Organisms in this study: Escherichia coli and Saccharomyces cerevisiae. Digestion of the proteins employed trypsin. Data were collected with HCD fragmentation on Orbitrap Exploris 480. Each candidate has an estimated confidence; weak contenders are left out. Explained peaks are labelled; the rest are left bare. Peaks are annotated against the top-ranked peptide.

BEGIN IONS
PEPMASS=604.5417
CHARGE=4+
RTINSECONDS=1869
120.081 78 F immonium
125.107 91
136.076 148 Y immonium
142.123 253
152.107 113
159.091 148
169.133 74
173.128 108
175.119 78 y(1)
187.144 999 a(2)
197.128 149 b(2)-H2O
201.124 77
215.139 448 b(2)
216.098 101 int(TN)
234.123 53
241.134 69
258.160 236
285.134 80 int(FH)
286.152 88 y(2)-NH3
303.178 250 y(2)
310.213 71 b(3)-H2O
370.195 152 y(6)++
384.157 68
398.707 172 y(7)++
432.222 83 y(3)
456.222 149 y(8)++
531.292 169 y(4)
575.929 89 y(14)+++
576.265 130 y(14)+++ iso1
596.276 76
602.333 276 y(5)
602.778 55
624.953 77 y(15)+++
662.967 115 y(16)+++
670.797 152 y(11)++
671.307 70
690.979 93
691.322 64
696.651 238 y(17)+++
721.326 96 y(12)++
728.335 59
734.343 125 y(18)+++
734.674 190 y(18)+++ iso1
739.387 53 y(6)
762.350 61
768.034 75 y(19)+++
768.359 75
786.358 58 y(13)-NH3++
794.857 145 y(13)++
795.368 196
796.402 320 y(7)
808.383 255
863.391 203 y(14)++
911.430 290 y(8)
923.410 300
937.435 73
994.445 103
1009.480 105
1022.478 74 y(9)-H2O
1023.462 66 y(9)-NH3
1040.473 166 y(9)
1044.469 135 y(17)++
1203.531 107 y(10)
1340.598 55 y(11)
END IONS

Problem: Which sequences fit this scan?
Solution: LTLTNFHFTHYEN[Deamidated]GHAVEQR
Probability correct: 99%

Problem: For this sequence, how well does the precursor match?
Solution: Expected m/z 604.5424; deviation -1.1 ppm.